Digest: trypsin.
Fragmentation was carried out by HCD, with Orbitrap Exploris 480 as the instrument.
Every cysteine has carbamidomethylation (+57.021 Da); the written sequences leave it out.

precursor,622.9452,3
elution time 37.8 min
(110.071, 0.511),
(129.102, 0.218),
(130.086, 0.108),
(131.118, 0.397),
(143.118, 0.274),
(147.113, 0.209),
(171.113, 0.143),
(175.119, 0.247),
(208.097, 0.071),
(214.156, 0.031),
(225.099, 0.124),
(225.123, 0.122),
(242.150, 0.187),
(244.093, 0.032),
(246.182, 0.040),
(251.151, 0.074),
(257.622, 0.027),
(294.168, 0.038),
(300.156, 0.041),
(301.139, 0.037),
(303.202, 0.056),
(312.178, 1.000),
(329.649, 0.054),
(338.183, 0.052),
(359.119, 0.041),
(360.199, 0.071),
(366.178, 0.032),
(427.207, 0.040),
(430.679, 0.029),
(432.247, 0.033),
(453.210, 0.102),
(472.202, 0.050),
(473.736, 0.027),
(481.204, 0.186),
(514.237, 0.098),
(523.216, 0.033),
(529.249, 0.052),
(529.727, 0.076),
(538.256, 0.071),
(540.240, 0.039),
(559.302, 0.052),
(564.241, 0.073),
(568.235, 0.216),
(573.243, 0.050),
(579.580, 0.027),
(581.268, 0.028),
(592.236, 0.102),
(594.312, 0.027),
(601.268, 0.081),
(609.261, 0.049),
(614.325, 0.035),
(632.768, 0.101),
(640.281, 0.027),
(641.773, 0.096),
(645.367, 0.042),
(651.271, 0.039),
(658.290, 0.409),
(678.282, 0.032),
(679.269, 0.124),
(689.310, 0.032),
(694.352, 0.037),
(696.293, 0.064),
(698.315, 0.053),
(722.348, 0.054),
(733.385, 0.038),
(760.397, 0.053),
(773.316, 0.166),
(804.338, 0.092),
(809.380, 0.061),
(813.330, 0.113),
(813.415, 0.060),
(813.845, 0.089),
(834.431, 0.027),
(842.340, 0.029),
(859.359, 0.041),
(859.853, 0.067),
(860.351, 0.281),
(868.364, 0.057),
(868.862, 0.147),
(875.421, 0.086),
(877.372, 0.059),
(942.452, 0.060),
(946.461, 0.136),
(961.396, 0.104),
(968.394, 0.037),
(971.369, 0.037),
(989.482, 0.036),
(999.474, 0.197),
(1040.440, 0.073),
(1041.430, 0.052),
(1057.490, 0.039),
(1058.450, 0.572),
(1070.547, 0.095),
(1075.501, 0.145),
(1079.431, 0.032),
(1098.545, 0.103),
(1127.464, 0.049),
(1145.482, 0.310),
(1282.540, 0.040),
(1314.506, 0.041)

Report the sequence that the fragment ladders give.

The precursor at m/z 622.9452 with charge 3+ has a neutral mass of 1865.814 Da.

y series | from C-terminus | start H2O + H+ (19.018):
y1 175.119: +156.101 = R
y2 312.178: +137.059 = H
y3 427.207: +115.029 = D
y4 514.237: +87.030 = S
y5 601.268: +87.031 = S
y6 658.290: +57.022 = G
y7 773.316: +115.026 = D
y8 860.351: +87.035 = S
y9 961.396: +101.045 = T
y10 1058.450: +97.054 = P
y11 1145.482: +87.032 = S
y12 1282.540: +137.058 = H
Subtracting the last y ion from MH+: 584.28 = an open gap

Beginning at a proton (1.007), read the b ions from the N-terminus:
b2 242.150: +241.143 = possibly L/I + Q (order not shown)
b4 472.202: +230.052 = perhaps D + D
b6 722.348: +250.146 = possibly H + L/I (order not shown)
b7 809.380: +87.032 = S

b 472.202 plus y 1282.540 differs from the neutral mass plus two protons by 113.09 = L/I

These singly charged ions give only part of the sequence: <241.143><230.052>LHSPTSDGSSDHR. L = Leu or Ile.

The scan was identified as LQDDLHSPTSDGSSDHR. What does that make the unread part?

LQ accounts for the 241.143 gap (calc. 241.143).
DD accounts for the 230.052 gap (calc. 230.054).
The peptide's calculated mass is 1865.814 Da.

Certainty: 99%
Explained peaks: 110.071 H immonium; 175.119 y1; 214.156 a2; 225.099 internal HS; 225.123 b2-17; 242.150 b2; 244.093 internal QD; 251.151 internal LH; 257.622 y4^2+; 294.168 y2-18; 301.139 y5^2+; 312.178 y2; 329.649 y6^2+; 338.183 internal LHS; 359.119 internal QDD; 366.178 internal DLH; 427.207 y3; 430.679 y8^2+; 453.210 internal DLHS; 472.202 b4; 481.204 y9^2+; 514.237 y4; 529.727 y10^2+; 564.241 y11-18^2+; 573.243 y11^2+; 601.268 y5; 632.768 y12-18^2+; 640.281 y6-18; 641.773 y12^2+; 658.290 y6; 689.310 y13-18^2+; 694.352 a6; 698.315 y13^2+; 722.348 b6; 773.316 y7; 804.338 y15-18^2+; 809.380 b7; 842.340 y8-18; 860.351 y8; 868.364 y16-18^2+; 868.862 y16-17^2+; 877.372 y16^2+; 961.396 y9; 1040.440 y10-18; 1041.430 y10-17; 1058.450 y10; 1127.464 y11-18; 1145.482 y11; 1282.540 y12